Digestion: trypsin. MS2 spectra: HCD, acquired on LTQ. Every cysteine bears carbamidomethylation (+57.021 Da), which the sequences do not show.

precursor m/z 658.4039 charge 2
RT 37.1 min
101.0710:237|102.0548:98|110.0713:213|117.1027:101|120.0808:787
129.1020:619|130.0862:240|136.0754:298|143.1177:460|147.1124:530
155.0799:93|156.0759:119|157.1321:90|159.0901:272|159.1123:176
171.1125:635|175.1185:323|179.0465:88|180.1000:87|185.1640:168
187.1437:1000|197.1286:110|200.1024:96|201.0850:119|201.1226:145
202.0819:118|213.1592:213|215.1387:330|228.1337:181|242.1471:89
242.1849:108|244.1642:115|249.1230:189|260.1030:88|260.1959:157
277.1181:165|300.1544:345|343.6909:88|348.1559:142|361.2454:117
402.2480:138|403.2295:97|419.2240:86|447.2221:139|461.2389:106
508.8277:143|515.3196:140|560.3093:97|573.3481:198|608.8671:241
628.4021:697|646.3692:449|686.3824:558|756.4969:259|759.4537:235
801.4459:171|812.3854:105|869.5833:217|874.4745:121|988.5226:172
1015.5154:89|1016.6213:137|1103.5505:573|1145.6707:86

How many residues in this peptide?
The peptide has 12 residues.

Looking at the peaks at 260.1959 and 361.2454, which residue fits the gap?
Observed 101.0495, residue mass 101.0477, matched to threonine (T).

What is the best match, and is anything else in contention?
* VAEFLKPGITLK | firm, 99%

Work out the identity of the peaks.
120.0808: F immonium
628.4021: y6
171.1125: b2
129.1020: y1-H2O
147.1124: y1
143.1177: a2
300.1544: b3
756.4969: y7
608.8671: y11 2+
130.0862: y1-NH3
869.5833: y8
573.3481: y10 2+
260.1959: y2
508.8277: y9 2+
348.1559: internal AEF
447.2221: b4
361.2454: y3
242.1849: y2-H2O
461.2389: internal AEFL
102.0548: E immonium
560.3093: b5

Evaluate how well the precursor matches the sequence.
Taking 658.4028 as the calculated m/z, the error equals +1.6 ppm.

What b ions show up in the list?
b2, b3, b4 and b5.

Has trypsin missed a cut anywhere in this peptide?
Missed sites: 0.